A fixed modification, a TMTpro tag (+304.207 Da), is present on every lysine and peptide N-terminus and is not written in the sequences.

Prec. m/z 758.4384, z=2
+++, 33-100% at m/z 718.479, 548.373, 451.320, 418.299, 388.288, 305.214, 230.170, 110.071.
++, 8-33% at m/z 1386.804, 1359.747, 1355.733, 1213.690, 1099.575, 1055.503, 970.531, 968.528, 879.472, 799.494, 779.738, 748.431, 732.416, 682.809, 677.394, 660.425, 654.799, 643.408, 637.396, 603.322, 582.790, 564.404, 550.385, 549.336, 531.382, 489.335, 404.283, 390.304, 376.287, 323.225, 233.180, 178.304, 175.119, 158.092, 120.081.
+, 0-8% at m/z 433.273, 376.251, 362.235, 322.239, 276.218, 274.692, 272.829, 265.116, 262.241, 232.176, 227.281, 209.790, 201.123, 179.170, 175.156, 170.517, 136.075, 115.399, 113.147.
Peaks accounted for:
451.320	y1
418.299	b1
305.214	cleaved tag
390.304	a1
549.336	b2
637.396	y2
677.394	b3
748.431	b4
879.472	b5
Putative peptide: LMQAMWK (confident)
Mods: only the fixed ones
Elemental formula: C57[13C]14H116N12[15N]4O15S2
Calculated mass: 1514.8599 Da
Error: +1.6 ppm
Share of listed intensity explained: 28%
Cleavages seen: 6 of 6
Organism: Mus musculus
Measured neutral mass: 1514.862 Da

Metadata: The sample was prepared from Mus musculus. enzyme=trypsin. Spectra were acquired on Orbitrap Fusion Lumos.